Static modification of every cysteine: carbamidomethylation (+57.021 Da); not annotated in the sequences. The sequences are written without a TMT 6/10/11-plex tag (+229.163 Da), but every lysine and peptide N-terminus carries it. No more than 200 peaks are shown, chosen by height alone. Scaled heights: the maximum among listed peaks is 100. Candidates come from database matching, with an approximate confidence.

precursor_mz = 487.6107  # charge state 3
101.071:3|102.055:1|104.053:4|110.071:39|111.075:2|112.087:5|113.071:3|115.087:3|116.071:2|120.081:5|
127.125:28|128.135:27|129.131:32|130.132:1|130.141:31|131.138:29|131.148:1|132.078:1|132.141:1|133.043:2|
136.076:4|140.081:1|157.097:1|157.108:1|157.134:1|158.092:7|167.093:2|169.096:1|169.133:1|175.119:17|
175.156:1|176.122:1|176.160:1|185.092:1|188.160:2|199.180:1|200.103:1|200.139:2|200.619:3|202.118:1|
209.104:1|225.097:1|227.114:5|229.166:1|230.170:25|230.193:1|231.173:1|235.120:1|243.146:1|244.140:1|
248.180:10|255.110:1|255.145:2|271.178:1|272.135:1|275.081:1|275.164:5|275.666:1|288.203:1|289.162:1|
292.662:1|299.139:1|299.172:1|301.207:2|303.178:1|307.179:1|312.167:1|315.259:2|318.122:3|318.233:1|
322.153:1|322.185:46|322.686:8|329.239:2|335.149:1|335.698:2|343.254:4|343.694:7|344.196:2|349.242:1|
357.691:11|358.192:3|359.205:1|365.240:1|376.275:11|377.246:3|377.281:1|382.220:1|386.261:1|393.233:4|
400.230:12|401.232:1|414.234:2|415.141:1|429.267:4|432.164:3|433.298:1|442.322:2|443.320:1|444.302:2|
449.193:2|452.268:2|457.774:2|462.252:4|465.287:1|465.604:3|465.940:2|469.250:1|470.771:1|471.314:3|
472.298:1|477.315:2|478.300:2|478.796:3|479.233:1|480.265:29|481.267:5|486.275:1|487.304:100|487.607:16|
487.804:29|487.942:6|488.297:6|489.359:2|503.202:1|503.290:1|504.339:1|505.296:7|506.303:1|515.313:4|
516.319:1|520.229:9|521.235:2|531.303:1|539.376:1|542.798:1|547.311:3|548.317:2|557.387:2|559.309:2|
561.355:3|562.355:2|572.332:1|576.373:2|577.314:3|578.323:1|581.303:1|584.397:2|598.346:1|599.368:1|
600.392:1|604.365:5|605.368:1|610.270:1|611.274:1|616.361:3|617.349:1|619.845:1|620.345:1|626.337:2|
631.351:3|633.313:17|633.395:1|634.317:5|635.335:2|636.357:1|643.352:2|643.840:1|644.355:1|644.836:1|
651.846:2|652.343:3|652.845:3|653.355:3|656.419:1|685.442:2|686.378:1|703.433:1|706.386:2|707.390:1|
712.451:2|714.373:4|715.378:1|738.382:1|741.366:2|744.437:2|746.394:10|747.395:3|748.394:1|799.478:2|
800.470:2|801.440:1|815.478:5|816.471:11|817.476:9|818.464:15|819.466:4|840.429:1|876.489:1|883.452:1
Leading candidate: FQVVDSRPAGR
Estimated probability: 99%
Elemental formula: C61[13C]4H106N19[15N]O18
Calculated mass: 1459.8099 Da
Error: +0.3 ppm
Explained intensity: 39%
Protein's organism: Gallus gallus
Residues whose order the peaks leave open: S6-R7, A9-G10
Peak annotations:
- 101.07: imm(Q)
- 112.09: imm(R-NH3)
- 120.08: imm(F)
- 127.13: reporter
- 128.14: reporter
- 129.13: reporter
- 130.13: reporter
- 130.14: reporter
- 131.14: reporter
- 131.15: reporter
- 132.14: reporter 13C
- 157.11: y1-H2O
- 158.09: y1-NH3
- 175.12: y1
- 176.12: y1 13C
- 200.62: y4++
- 230.17: whole tag
- 231.17: whole tag 13C
- 303.18: y3
- 322.19: y6++
- 322.69: y6++ 13C
- 349.24: a1
- 382.22: y4-H2O
- 400.23: y4
- 401.23: y4 13C
- 487.61: p+++
- 487.94: p+++ 13C
- 505.30: b2
- 506.30: b2 13C
- 531.30: b7++
- 542.80: y10++
- 576.37: a3
- 604.37: b3
- 605.37: b3 13C
- 626.34: y6-NH3
- 703.43: b4
- 741.37: y7-NH3
- 801.44: b5-NH3
- 818.46: b5
- 819.47: b5 13C
- 840.43: y8-NH3
Another precursor seems to contribute: YSPHLLANCR, charge 3, m/z 487.26; its peaks: y2 335.15, y3 449.19, b2 480.27, y4 520.23, b3 577.31, y5 633.31, b4 714.37, y6 746.39, y7 883.45

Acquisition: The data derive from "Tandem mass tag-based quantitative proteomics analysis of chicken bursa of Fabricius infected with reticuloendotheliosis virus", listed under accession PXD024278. Sample organism: Gallus gallus. The sample: strain: specific-pathogen-free chicken; material: bursa of Fabricius; fraction: 5. enzyme=trypsin. Spectra were recorded on Q Exactive Plus using HCD fragmentation.